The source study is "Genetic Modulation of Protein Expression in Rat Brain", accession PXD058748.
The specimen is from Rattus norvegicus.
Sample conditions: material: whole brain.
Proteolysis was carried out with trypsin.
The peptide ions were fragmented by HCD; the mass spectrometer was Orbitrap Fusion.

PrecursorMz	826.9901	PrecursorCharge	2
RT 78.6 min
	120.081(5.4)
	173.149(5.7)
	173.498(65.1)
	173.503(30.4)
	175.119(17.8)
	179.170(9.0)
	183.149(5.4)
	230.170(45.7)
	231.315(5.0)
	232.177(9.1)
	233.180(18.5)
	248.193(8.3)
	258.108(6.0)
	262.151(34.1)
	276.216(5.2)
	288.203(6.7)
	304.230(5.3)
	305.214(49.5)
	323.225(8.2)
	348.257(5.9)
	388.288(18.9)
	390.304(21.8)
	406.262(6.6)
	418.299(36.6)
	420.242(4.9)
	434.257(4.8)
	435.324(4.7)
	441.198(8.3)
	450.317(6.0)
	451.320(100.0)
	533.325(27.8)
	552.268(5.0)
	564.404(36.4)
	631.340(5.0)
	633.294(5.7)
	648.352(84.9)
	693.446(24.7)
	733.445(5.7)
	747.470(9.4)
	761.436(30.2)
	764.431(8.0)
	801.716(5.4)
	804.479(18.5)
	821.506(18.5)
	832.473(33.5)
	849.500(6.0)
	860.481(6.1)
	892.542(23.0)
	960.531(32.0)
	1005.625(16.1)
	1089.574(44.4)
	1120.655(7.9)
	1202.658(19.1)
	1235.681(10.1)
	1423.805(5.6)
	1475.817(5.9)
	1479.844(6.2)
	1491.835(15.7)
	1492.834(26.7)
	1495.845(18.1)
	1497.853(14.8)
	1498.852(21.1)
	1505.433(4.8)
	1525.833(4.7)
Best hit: (tmtpro)-IDDLAQEIK(tmtpro)
Match confidence: 0.99
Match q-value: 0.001
Fragment annotation: 451.320 y(1)+ +K(tmtpro), 564.404 y(2)+ +I, 693.446 y(3)+ +E, 821.506 y(4)+ +Q, 892.542 y(5)+ +A, 1005.625 y(6)+ +L, 1120.655 y(7)+ +D, 1235.681 y(8)+ +D, 418.299 b(1)+ +(tmtpro)-I, 533.325 b(2)+ +D, 648.352 b(3)+ +D, 761.436 b(4)+ +L, 832.473 b(5)+ +A, 960.531 b(6)+ +Q, 1089.574 b(7)+ +E, 1202.658 b(8)+ +I, 804.479 y(4)-NH3+, 390.304 a(1)+, 733.445 a(4)+, 258.108 internal QE, 305.214 tag ion